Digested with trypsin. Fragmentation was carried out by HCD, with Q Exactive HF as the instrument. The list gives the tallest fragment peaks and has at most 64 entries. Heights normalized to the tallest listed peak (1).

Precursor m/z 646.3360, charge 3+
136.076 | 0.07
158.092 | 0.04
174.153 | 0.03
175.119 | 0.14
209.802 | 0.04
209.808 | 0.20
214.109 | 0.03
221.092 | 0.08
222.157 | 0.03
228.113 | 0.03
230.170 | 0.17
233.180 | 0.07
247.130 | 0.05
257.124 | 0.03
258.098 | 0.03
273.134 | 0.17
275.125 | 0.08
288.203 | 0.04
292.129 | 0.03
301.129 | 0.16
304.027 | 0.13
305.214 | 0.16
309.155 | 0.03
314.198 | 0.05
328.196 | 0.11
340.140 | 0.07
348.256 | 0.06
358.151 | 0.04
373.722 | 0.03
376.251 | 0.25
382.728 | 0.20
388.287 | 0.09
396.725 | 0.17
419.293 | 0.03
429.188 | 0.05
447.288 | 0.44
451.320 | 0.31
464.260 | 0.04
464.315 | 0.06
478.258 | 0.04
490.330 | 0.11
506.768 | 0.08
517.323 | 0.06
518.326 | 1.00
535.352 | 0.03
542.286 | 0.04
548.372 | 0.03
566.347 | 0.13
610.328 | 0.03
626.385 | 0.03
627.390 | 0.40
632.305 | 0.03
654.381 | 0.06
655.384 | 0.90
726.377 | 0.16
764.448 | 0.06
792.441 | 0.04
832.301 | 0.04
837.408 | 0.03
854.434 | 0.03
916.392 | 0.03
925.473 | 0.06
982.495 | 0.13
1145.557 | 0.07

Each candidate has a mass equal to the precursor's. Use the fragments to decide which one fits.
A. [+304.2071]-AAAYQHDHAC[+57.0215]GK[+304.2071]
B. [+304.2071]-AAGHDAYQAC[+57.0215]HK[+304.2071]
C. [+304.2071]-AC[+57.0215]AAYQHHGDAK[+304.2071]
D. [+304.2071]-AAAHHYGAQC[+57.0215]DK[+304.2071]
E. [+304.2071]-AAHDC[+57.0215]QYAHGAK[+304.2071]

D, [+304.2071]-AAAHHYGAQC[+57.0215]DK[+304.2071]. Per candidate, the matched b and y ions number 4 for A, 3 for B, 2 for C, 17 for D and 3 for E.

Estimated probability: 0.99
Marked peaks: 136.076 [imm(Y)], 221.092 [internal-YG], 247.130 [internal-HH-28], 257.124 [internal-GAQ], 273.134 [internal-HY-28], 275.125 [internal-HH], 292.129 [internal-YGA], 301.129 [internal-HY], 305.214 [cleaved tag], 328.196 [b4^2], 348.256 [a1], 358.151 [internal-HYG], 376.251 [b1], 396.725 [b5^2], 419.293 [a2], 429.188 [internal-HYGA], 447.288 [b2], 451.320 [y1], 478.258 [b6^2], 490.330 [a3], 506.768 [b7^2], 518.326 [b3], 542.286 [b8^2], 566.347 [y2], 627.390 [a4], 655.384 [b4], 726.377 [y3], 764.448 [a5], 792.441 [b5], 837.408 [y4-17], 854.434 [y4], 925.473 [y5], 982.495 [y6], 1145.557 [y7]